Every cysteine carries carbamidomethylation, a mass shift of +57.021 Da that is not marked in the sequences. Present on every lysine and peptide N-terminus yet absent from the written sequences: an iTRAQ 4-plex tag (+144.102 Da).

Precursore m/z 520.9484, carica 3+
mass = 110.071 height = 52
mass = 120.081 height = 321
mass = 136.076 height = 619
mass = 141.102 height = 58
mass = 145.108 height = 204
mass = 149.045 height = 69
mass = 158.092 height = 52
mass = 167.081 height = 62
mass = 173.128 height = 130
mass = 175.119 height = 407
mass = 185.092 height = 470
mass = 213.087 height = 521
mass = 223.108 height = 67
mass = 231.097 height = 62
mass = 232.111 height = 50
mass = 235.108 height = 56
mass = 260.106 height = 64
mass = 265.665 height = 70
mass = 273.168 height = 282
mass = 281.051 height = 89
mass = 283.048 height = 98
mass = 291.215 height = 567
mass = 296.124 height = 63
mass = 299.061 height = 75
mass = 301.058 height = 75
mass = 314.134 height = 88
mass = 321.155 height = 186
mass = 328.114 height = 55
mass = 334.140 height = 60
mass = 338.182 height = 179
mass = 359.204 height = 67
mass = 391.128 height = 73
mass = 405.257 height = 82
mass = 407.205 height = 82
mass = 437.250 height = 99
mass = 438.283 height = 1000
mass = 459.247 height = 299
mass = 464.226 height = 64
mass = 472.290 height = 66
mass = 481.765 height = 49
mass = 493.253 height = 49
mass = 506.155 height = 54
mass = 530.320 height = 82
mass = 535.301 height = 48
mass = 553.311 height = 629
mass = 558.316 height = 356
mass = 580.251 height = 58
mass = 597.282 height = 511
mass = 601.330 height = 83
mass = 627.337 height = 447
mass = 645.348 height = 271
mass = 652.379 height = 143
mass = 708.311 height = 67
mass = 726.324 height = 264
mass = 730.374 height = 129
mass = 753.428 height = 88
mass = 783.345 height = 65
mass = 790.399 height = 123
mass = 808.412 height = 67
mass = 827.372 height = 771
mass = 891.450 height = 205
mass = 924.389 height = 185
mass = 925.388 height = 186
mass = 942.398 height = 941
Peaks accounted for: y1+ +K = 291.215 | y2+ +F = 438.283 | y3+ +D = 553.311 | y4+ +V = 652.379 | y5+ +T = 753.428 | b1+ +Q = 273.168 | b2+ +W = 459.247 | b3+ +V = 558.316 | b4+ +S = 645.348 | b5+ +Y = 808.412 | y3-H2O+ = 535.301 | b4-H2O+ = 627.337 | b5-H2O+ = 790.399 | b6-H2O+ = 891.450 | a3+ = 530.320 | imm F = 120.081 | imm Y = 136.076 | whole tag = 145.108
What it could be:
1) QWVSYTVDFK 99%
Formula: C69[13C]6H109N15[15N]2O19; Precursor mass error: +0.4 ppm; Matched intensity: 45%; Cleavages seen: 9 of 9; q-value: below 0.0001; Protein match: Sortilin (Sort1, Q6PHU5)

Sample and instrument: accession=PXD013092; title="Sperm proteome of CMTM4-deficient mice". Sample organism: Mus musculus. Experimental condition: material: sperm; itraq mix: Cmtm4 knockout and wild type. The proteins had been digested by trypsin. Tandem mass spectra were obtained on Q Exactive.